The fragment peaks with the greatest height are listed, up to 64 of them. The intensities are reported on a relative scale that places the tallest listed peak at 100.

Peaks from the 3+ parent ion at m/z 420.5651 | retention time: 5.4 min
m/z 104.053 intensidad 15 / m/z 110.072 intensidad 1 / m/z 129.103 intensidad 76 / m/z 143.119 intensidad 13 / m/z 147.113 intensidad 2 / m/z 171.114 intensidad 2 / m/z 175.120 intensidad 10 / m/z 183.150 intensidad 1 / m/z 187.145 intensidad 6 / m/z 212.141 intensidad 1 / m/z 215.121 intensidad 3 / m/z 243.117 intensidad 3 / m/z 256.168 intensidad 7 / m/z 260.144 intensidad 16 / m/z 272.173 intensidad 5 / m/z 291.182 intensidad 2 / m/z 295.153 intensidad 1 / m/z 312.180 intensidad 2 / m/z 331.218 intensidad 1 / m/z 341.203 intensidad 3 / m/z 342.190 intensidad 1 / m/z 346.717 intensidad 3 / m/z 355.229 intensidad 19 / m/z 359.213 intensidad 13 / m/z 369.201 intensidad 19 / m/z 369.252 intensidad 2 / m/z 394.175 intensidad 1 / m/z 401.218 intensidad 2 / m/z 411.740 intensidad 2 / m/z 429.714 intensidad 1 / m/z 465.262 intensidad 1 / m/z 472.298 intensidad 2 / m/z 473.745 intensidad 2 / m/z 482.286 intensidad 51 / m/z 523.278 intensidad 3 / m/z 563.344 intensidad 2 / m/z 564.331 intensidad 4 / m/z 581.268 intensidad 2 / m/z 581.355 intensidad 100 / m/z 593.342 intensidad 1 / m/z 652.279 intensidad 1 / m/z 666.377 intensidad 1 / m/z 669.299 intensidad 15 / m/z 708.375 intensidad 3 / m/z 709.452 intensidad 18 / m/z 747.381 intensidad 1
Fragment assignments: y1 +K at 147.11; y6 at 747.38; y8++ +AQ at 473.75; y9++ +V at 523.28; y1-H2O at 129.10; y7-NH3++ at 429.71; a2 at 187.15; imm H at 110.07
Sequence: TIVAQHDKYGK 90%
Modified residues: none | Share of listed intensity explained: 21% | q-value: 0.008 | Source protein: DGC domain (DEACI_1445, A0A8S0WNW4) | Neutral mass: 1258.673 Da
Looks chimeric with: MKVLGHR (2+, m/z 420.75): y1 at 175.12; b2 at 260.14; y2 at 312.18; b3 at 359.21; y3 at 369.20; b4 at 472.30; y4 at 482.29; y5 at 581.36; b6 at 666.38

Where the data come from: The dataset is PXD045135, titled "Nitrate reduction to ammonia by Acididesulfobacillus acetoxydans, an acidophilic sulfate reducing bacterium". The sample was taken from Acididesulfobacillus acetoxydans. Experimental condition: strain: DSM 29876; material: cells; medium: anoxic basal medium with glycerol and yeast extract; time: mid-exponential phase; treatment: nitrate as electron acceptor (20 mM nitrate). The protease here was trypsin. MS instrument: Orbitrap Exploris 480 | fragmentation: HCD.